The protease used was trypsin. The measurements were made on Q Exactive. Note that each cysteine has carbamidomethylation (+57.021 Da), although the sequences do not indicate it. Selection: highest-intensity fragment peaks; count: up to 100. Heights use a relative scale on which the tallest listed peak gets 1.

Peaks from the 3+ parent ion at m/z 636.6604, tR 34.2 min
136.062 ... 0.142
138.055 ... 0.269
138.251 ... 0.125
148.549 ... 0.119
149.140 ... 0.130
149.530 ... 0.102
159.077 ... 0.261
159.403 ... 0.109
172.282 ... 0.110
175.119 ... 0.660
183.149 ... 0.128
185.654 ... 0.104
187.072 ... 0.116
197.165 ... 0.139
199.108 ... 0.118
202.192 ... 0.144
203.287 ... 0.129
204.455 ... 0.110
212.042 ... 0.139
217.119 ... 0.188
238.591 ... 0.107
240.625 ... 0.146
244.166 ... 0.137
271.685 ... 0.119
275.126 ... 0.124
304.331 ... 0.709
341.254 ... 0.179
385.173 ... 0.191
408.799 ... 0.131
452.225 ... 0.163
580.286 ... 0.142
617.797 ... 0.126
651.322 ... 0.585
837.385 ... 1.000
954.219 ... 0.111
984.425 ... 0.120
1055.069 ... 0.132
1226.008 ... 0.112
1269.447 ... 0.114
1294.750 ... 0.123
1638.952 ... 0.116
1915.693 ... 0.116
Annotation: 175.119 y1 +R, 452.225 y3 +NY, 580.286 y4 +Q, 651.322 y5 +A, 837.385 y7 +GE, 984.425 y8 +M[+15.9949], 341.254 b3 +KLV, 385.173 internal PTAD
Interpretation: KLVKPTADAM[+15.9949]GEAQNYR
Est. probability: 90%
PTMs: oxidation on M10 | Elemental formula: C81H134N24O27S | Mass error: +1.2 ppm | Cleavages seen: 7 of 16 | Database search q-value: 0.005 | Order not shown by the fragments: K1-V3, K4-A9, G11-E12, N15-Y16